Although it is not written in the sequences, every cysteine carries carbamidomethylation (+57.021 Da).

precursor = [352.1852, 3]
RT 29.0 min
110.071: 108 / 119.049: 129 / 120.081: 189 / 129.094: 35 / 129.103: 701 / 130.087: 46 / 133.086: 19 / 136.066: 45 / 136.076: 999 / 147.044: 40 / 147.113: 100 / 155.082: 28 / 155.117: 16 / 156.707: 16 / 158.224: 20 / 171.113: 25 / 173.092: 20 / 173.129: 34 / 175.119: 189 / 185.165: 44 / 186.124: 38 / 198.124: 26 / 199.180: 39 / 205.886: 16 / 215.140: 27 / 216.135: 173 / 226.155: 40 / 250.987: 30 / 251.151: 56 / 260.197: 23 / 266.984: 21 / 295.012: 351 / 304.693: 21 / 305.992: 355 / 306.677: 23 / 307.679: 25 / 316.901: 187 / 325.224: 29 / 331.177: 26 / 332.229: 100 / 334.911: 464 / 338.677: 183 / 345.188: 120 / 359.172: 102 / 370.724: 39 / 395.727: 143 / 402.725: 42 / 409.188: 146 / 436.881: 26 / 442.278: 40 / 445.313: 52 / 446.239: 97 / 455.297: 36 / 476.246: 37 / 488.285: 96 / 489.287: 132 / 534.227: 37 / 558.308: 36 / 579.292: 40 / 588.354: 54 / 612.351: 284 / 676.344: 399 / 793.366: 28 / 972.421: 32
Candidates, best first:
#1 YSKPGLSM(ox)R (confidence 0.99)
Modifications: oxidation on M8 | Molecular formula: C45H75N13O14S | Precursor error: +5.7 ppm | From protein: Ribosome quality control complex subunit TCF25 (TCF25, Q9BQ70) | Neutral mass: 1053.534 Da
Annotation:
immonium Y 136.076
y6 676.344
y1 175.119
y6(2+) 338.677
y3 409.188
y3-64 345.188
y8(2+) 446.239
y7(2+) 402.725
y5 579.292
y7-64(2+) 370.724
b4 476.246
y6-64(2+) 306.677

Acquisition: Biological source: Homo sapiens. For digestion, trypsin was used. Fragmented by HCD.